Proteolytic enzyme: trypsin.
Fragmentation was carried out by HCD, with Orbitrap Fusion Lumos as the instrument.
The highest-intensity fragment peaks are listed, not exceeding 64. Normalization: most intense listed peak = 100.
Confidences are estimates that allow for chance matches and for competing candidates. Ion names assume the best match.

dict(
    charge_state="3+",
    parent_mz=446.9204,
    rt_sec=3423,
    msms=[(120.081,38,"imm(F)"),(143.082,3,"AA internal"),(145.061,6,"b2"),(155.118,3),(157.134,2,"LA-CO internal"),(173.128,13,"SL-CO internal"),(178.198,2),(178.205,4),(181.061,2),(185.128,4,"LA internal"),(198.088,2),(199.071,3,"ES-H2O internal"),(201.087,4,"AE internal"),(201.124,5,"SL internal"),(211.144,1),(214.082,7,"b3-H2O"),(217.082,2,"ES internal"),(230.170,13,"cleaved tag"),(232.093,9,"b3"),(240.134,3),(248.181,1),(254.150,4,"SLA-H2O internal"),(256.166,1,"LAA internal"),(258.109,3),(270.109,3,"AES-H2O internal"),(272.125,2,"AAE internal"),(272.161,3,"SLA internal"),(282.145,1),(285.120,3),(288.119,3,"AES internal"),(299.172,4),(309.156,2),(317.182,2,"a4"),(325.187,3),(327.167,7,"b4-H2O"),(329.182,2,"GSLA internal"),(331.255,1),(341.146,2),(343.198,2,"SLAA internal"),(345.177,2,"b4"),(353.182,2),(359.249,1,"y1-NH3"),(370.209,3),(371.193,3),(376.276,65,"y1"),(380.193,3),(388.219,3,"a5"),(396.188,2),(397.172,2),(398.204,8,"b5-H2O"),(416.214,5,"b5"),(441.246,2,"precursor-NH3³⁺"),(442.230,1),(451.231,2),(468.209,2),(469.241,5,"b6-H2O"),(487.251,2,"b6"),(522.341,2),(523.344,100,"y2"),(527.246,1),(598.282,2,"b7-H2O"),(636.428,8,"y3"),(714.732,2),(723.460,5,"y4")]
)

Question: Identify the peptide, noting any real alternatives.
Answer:
- SGSLAAESIFK(+229.16)	99%